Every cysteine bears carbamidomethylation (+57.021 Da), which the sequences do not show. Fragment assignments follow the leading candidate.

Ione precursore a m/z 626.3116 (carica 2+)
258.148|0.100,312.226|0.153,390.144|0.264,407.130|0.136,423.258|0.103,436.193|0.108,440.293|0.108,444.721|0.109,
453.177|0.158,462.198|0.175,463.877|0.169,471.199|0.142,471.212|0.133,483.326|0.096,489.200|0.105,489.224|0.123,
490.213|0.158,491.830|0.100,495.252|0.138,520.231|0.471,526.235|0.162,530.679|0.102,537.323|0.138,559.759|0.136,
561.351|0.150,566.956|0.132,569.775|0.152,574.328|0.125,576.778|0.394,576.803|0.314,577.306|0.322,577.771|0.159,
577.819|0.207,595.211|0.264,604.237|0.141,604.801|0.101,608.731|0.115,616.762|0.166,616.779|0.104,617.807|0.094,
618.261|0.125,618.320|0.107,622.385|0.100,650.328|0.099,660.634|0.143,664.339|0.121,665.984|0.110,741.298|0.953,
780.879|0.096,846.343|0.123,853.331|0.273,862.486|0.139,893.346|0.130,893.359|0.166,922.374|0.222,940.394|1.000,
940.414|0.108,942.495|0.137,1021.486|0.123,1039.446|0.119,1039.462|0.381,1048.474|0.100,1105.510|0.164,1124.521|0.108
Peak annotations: b3 312.226 | y2 390.144 | y3-H2O 471.199 | y8(2+) 520.231 | y9(2+) 576.778 | y4 604.237 | prec-NH3(2+) 617.807 | y5 741.298 | b8 862.486 | y7-H2O 922.374 | y7 940.394 | y8 1039.462 | b9 1105.510
Proposed peptide: VLVAQHDVY(+79.97)K
How sure: near certain, 99%
Modifications: phosphorylation on Y9 | Formula: C54H87N14O18P | Precursor error: +2.1 ppm | Bond coverage: 7 of 9 | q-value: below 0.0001 | Taxon: Homo sapiens

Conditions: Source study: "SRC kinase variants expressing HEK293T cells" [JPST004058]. In terms of species, the sample is from Homo sapiens. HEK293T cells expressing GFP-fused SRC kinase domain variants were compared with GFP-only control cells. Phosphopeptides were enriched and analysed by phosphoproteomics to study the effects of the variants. Lysate digested with EasyPep Mini kit; phosphopeptides enriched with High-Select TiO2 kit; LC-MS/MS. Sample details: strain: HEK293T; material: cell lysate; extract: TiO2 phosphopeptide enrichment. Digestion was done with trypsin.